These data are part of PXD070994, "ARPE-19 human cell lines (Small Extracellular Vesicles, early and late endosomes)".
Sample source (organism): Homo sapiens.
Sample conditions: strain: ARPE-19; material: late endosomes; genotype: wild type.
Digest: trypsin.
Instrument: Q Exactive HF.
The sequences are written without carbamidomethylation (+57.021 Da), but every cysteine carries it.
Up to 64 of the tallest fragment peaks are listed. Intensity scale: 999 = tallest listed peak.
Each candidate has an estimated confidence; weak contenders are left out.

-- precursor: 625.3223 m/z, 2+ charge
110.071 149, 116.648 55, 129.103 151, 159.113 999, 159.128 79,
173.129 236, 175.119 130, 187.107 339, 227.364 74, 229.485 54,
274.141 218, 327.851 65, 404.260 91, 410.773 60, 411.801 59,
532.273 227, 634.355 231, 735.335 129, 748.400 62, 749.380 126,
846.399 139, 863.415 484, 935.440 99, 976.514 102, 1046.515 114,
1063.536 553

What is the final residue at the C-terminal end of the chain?
Lysine, written K.

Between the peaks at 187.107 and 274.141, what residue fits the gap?
Subtraction gives 87.034, which matches the residue mass of serine (S) (87.032).

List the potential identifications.
SVSLNDTETRK
Estimated probability: 0.99

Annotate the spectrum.
129.103 (y1-H2O); 159.113 (a2); 187.107 (b2); 274.141 (b3); 404.260 (y3); 532.273 (y9++); 634.355 (y5); 749.380 (y6); 846.399 (b8); 863.415 (y7); 976.514 (y8); 1046.515 (y9-NH3); 1063.536 (y9)

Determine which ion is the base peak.
The annotation at m/z 159.113 is a2, which stands for the first 2 residues (SV), charge 1+, minus CO.

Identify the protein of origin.
Vesicle-associated membrane protein-associated protein A (VAPA, Q9P0L0), residues 164 to 174.

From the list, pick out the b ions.
b2, b3 and b8.